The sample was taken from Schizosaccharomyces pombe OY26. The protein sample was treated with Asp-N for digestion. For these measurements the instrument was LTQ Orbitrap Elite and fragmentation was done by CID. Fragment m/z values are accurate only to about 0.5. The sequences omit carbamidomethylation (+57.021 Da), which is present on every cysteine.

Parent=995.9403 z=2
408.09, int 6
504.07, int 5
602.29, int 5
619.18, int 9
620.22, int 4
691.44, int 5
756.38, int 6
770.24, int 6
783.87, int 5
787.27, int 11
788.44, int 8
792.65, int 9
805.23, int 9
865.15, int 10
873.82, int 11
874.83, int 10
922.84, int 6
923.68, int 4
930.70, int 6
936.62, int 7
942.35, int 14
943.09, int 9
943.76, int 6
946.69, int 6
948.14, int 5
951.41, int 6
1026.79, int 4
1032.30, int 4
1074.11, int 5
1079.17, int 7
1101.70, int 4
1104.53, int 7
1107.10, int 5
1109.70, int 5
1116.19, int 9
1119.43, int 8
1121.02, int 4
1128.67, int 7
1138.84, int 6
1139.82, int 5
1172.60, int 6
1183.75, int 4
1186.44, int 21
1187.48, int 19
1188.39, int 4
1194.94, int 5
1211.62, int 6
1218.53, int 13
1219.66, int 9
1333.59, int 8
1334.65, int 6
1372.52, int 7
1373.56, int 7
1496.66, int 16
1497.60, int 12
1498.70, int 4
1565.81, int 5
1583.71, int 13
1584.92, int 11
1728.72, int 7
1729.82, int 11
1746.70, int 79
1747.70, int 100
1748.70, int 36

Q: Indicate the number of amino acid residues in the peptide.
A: The peptide is 16 residues long.

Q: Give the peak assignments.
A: 408.09 [y3], 602.29 [b5-NH3], 619.18 [b5], 620.22 [b5 13C], 787.27 [b7-H2O], 792.65 [b13++], 805.23 [b7], 873.82 [b14++], 1119.43 [b9], 1186.44 [y9], 1187.48 [y9 13C], 1218.53 [b10], 1219.66 [b10 13C], 1333.59 [b11], 1334.65 [b11 13C], 1372.52 [y11], 1496.66 [b12], 1497.60 [b12 13C], 1583.71 [b13], 1728.72 [b14-H2O], 1729.82 [b14-NH3], 1746.70 [b14], 1747.70 [b14 13C]

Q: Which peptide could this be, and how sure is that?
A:
1. DPENYSVWKVDYSYPE, probability 0.99

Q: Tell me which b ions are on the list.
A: b5, b7, b9, b10, b11, b12, b13 and b14.

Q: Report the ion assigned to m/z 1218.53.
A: For m/z 1218.53, the assignment is b10: the first 10 residues (DPENYSVWKV), charge 1+.

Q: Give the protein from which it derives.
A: Elongation factor 1-gamma (tef3, P40921), residues 290 to 305.